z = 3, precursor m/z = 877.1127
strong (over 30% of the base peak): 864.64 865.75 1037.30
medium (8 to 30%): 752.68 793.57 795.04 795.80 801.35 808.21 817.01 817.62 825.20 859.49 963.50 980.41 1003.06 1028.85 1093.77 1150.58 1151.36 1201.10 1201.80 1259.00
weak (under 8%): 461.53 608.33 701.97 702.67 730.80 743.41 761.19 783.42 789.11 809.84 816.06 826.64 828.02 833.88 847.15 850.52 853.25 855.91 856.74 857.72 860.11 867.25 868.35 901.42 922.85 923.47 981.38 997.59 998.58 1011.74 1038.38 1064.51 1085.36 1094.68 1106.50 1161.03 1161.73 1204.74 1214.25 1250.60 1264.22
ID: IDTNLNNVIETHNSTVANAFGLSGK
Certainty: near certain
PTMs: none; Molecular formula: C112H181N33O40; Precursor mass error: +0.7 ppm; Matched intensity: 44%; Cleavages seen: 13 of 24; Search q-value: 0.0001; Residues whose order the peaks leave open: N6-I9, H12-S14, N18-A19, F20-K25
Fragment annotation:
y20++ 1037.30
y9+ 864.64
y21++ 1093.77
y23+++ 801.35
y19++ or b9-NH3+ 980.41
y16++ 817.01
y15++ 752.68
y24++ 1259.00
y23++ 1201.10
y10+ 963.50
y8+ 793.57
y22++ 1150.58
b15-H2O++ 825.20
b14++ 783.42
b9+ 997.59
y6+ 608.33
y11+ 1064.51
b19++ 1011.74
y14++ 701.97

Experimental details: Species in the dataset: Bathymodiolus thermophilus and Bathymodiolus azoricus. Sample conditions: material: gill tissue. Protease for the digest: trypsin. Fragment m/z values are accurate only to about 0.5.